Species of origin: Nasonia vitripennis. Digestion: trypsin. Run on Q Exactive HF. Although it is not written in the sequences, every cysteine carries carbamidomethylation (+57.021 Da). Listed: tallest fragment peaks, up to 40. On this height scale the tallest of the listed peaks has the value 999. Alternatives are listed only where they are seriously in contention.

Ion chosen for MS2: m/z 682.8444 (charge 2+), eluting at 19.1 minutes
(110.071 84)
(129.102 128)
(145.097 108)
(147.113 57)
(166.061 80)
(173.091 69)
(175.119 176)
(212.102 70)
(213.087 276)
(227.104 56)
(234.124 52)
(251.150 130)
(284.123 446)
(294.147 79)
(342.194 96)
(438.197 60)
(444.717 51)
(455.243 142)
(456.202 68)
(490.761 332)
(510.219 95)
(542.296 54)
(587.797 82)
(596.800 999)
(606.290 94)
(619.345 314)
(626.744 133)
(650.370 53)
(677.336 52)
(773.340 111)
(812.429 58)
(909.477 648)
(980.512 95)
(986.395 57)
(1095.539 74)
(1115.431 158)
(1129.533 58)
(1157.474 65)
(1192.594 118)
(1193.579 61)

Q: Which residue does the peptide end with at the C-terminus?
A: Residue: arginine (R).

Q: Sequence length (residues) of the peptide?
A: Residue count: 13.

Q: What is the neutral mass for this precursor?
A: In daltons, 1363.674, from (m/z − 1.00728) × 2.

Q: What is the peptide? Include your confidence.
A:
1) TAPDAPEPPKADR: almost certain

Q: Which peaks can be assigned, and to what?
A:
m/z 145.097: a2
m/z 173.091: b2
m/z 175.119: y1
m/z 213.087: PD internal
m/z 227.104: PE internal
m/z 284.123: APD internal
m/z 342.194: y6^2+
m/z 438.197: b5-H2O
m/z 455.243: y8^2+
m/z 490.761: y9^2+
m/z 510.219: PDAPE internal
m/z 587.797: y11-H2O^2+
m/z 596.800: y11^2+
m/z 812.429: y7
m/z 909.477: y8
m/z 980.512: y9
m/z 1095.539: y10
m/z 1192.594: y11

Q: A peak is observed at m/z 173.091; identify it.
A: It is b2 at m/z 173.091: the first 2 residues (TA), charge 1+.

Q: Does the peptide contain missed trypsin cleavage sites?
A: 1: after K10.